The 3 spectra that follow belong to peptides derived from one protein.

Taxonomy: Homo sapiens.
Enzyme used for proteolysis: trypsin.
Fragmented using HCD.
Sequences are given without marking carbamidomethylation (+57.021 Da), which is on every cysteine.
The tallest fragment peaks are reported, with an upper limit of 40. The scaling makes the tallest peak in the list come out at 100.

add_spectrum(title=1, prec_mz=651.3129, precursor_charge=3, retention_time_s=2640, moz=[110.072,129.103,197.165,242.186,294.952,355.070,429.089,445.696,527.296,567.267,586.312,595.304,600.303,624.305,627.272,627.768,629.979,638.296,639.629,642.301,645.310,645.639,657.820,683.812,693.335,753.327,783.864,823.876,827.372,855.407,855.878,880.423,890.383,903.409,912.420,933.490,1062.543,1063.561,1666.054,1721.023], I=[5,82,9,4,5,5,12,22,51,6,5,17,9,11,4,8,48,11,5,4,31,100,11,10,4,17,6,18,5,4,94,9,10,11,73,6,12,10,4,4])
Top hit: KIGSAELSFEHDAWM(+15.99)SK
Confidence in the match: firm, 99%
Ion assignments:
imm H: 110.072
y1-H2O: 129.103
b2: 242.186
y7(2+): 445.696
y4: 567.267
b6: 586.312
b11(2+): 600.303
y10(2+): 627.272
precursor-CH4SO(3+): 629.979
y5: 638.296
precursor-H2O(3+): 645.310
precursor-NH3(3+): 645.639
b12(2+): 657.820
y11(2+): 683.812
b13(2+): 693.335
y6: 753.327
y13(2+): 783.864
y15-CH4SO(2+): 823.876
y14(2+): 827.372
y15(2+): 855.878
y16-CH4SO(2+): 880.423
y7: 890.383
b16(2+): 903.409
y16(2+): 912.420
b9: 933.490
b10: 1062.543

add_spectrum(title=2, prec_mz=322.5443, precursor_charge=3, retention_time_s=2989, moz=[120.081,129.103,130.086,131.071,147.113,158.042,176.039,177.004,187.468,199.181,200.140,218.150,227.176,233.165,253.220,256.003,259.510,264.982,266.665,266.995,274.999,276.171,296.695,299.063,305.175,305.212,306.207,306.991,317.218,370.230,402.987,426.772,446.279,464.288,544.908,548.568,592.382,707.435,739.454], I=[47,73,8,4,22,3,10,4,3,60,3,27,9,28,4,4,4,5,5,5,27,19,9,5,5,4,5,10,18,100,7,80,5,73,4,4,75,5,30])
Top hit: LLFKFVAK
Confidence in the match: firm, 99%
Ion assignments:
imm F: 120.081
y1-H2O: 129.103
y1-NH3: 130.086
y1: 147.113
a2: 199.181
y2-H2O: 200.140
y2: 218.150
b2: 227.176
internal FK: 276.171
y5(2+): 296.695
y3: 317.218
y6(2+): 370.230
y7(2+): 426.772
y4-H2O: 446.279
y4: 464.288
y5: 592.382
y6: 739.454

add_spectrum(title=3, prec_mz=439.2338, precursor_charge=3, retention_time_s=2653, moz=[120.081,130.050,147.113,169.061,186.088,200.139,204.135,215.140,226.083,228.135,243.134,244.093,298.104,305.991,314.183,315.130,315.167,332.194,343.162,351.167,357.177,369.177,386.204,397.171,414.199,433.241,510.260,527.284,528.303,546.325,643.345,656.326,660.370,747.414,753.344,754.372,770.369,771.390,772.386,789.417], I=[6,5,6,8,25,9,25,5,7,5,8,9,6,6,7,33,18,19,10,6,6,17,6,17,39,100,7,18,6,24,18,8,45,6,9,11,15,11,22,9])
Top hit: ANEVLENLTQGK
Confidence in the match: firm, 99%
Ion assignments:
y1: 147.113
b2-NH3: 169.061
b2: 186.088
internal NL-CO: 200.139
y2: 204.135
internal LT: 215.140
internal NE-H2O: 226.083
internal NL: 228.135
internal LE: 243.134
internal NE: 244.093
b3-NH3: 298.104
y3-H2O: 314.183
b3: 315.130
y3-NH3: 315.167
y3: 332.194
internal NEV: 343.162
internal LEN: 357.177
y7-H2O(2+): 386.204
b4-NH3: 397.171
b4: 414.199
y4: 433.241
b5-NH3: 510.260
b5: 527.284
y5: 546.325
y6-NH3: 643.345
b6: 656.326
y6: 660.370
b7-NH3: 753.344
b7: 770.369
y7-NH3: 772.386
y7: 789.417

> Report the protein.
Trafficking protein particle complex subunit 11 (TRAPPC11, Q7Z392).

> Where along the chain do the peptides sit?
KIGSAELSFEHDAWMSK (305-321), ANEVLENLTQGK (645-656), LLFKFVAK (667-674).

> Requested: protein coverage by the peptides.
In residues: 37 of 1133, or 3%.